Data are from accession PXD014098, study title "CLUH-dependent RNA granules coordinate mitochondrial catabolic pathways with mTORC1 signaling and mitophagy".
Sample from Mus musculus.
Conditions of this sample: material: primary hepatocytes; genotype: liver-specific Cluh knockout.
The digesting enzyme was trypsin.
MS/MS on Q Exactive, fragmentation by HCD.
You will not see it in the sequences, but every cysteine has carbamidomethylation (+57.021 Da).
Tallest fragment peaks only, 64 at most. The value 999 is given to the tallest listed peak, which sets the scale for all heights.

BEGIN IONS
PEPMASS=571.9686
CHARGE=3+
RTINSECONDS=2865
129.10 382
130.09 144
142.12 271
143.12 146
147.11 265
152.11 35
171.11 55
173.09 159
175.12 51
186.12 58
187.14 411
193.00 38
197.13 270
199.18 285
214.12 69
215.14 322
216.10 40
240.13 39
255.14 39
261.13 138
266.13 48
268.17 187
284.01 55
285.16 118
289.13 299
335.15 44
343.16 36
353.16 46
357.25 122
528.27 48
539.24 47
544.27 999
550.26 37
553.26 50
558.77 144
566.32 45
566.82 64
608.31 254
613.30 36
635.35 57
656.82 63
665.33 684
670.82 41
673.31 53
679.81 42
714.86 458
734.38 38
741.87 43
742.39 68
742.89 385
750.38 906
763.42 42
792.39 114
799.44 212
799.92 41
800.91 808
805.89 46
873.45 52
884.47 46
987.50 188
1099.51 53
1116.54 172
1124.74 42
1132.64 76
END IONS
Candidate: ITAVNVENAGQQRGEK [firm, 99%]
Mods: none
Theoretical neutral mass: 1712.8806 Da
Error: +2.0 ppm
Protein's organism: Mus musculus
Identified fragments: 147.11 [y1], 873.45 [y8], 987.50 [y9], 1116.54 [y10], 558.77 [y10++], 608.31 [y11++], 665.33 [y12++], 714.86 [y13++], 750.38 [y14++], 800.91 [y15++], 215.14 [b2], 129.10 [y1-H2O], 130.09 [y1-NH3], 1099.51 [y10-NH3], 550.26 [y10-NH3++], 656.82 [y12-NH3++], 741.87 [y14-NH3++], 792.39 [y15-NH3++], 197.13 [b2-H2O], 268.17 [b3-H2O], 187.14 [a2], 143.12 [int(AV-CO)], 171.11 [int(AV)], 173.09 [int(TA)], 186.12 [int(VN-CO)], 214.12 [int(VN)], 285.16 [int(AVN)], 343.16 [int(NVE)]